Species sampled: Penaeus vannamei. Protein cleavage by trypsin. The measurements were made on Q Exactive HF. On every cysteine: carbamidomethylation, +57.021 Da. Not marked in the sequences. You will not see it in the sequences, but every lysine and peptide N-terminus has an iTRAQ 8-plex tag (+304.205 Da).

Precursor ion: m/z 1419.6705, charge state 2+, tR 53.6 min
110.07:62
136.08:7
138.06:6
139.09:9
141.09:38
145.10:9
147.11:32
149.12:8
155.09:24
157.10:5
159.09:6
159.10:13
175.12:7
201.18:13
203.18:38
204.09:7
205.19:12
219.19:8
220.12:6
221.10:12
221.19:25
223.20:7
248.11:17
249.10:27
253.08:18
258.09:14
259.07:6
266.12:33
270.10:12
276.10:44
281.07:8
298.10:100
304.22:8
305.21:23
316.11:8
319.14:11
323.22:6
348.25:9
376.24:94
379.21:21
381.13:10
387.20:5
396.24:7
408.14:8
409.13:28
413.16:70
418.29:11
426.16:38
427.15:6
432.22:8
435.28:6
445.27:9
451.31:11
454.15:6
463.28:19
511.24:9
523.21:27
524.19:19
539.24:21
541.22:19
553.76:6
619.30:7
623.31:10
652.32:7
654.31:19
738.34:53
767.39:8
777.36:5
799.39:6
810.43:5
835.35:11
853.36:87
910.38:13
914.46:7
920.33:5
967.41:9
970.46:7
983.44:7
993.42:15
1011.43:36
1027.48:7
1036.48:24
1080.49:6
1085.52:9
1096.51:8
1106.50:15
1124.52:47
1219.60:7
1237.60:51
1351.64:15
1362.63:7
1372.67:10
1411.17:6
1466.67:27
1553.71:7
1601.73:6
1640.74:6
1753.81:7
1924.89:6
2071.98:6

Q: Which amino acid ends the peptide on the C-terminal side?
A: It is proline (P).

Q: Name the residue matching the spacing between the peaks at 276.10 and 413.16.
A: The distance between the peaks is 137.06, which fits the residue mass of histidine (H), 137.06.

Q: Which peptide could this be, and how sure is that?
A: ASCDDGTLINDSSLGNFIIQHCP
Posterior probability: 99%

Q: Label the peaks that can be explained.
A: 298.10 [int HC] | 376.24 [b1] | 853.36 [b5] | 413.16 [y3] | 110.07 [imm(H)] | 738.34 [b4] | 1237.60 [b9] | 1124.52 [b8] | 276.10 [y2] | 426.16 [int QHC] | 1011.43 [b7] | 266.12 [int QH] | 523.21 [y4-H2O] | 1466.67 [b11] | 379.21 [int IQH] | 539.24 [int IQHC] | 654.31 [y5] | 541.22 [y4] | 463.28 [b2] | 524.19 [y4-NH3] | 1106.50 [b8-H2O] | 1351.64 [b10] | 993.42 [b7-H2O] | 258.09 [y2-H2O] | 910.38 [b6] | 270.10 [int HC-CO] | 835.35 [b5-H2O] | 319.14 [int GNF] | 623.31 [b3] | 1372.67 [y12] | 1085.52 [y9] | 348.25 [a1] | 445.27 [b2-H2O] | 432.22 [int LGNF] | 767.39 [y6] | 983.44 [a7] | 1753.81 [b14] | 1219.60 [b9-H2O] | 914.46 [y7] | 1553.71 [b12] | 1601.73 [y14] | 2071.98 [b17] | 1640.74 [b13] | 1924.89 [b16] | 435.28 [a2] | 1411.17 [prec-NH3++]